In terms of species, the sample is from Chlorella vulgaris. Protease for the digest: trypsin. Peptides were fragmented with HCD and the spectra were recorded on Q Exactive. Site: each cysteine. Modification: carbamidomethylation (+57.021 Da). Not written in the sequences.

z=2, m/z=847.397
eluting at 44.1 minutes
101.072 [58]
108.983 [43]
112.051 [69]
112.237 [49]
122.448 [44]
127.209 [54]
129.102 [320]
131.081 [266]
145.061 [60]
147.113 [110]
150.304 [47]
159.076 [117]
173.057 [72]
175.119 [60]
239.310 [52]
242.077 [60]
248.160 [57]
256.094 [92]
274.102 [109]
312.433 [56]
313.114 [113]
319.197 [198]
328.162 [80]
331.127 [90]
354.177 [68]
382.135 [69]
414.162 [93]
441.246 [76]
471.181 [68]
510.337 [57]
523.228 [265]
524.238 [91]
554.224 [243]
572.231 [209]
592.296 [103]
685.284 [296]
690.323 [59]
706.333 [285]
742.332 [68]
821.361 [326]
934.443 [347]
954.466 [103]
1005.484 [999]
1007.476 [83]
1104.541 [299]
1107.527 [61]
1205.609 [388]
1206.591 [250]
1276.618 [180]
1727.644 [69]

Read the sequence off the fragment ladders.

The precursor has m/z 847.397 and charge 2+, which gives a neutral mass of 1692.779 Da.

y series read C-terminus first; origin at water plus a proton (19.018):
y1 147.113: +128.095 = K
y2 248.160: +101.047 = T
y3 319.197: +71.037 = A
y 592.296: +273.099 = tentatively C(+57.02) + L/I, or S + W, order unknown
y 706.333: +114.037 = N
y 821.361: +115.028 = D
y 934.443: +113.082 = L/I
y 1005.484: +71.041 = A
y 1104.541: +99.057 = V
y 1205.609: +101.068 = T
What remains between the final y ion and the whole peptide (MH+)? 488.18 = an unresolved gap

b ions in order from the N-terminus, measured from a proton (1.007):
b2 159.076: +158.069 = tentatively A + S, or G + T, order unknown
b3 274.102: +115.026 = D
b4 331.127: +57.025 = G

b 331.127 plus y 1205.609 differs from the neutral mass plus two protons by 158.06 = tentatively A + S, or G + T, order unknown

These steps get as far as [158.069 Da]DG[158.06 Da]TVALDN[273.099 Da]ATK, leaving the gaps open. I and L are not distinguished.

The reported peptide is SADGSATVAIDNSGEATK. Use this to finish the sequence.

158.069 Da is SA, whose residues add up to 158.069.
158.06 Da is SA, whose residues add up to 158.069.
273.099 Da is SGE, whose residues add up to 273.096.
Total: 1692.780 Da calculated, 1692.779 Da from the precursor.

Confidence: high, 99%
Peak identities: 129.102 -> y1-H2O, 131.081 -> a2, 145.061 -> int. GS, 147.113 -> y1, 159.076 -> b2, 173.057 -> int. DG, 248.160 -> y2, 256.094 -> b3-H2O, 274.102 -> b3, 313.114 -> b4-H2O, 319.197 -> y3, 331.127 -> b4, 471.181 -> b6-H2O, 572.231 -> b7-H2O, 592.296 -> y6, 706.333 -> y7, 742.332 -> b9-H2O, 821.361 -> y8, 934.443 -> y9, 1005.484 -> y10, 1104.541 -> y11, 1205.609 -> y12, 1276.618 -> y13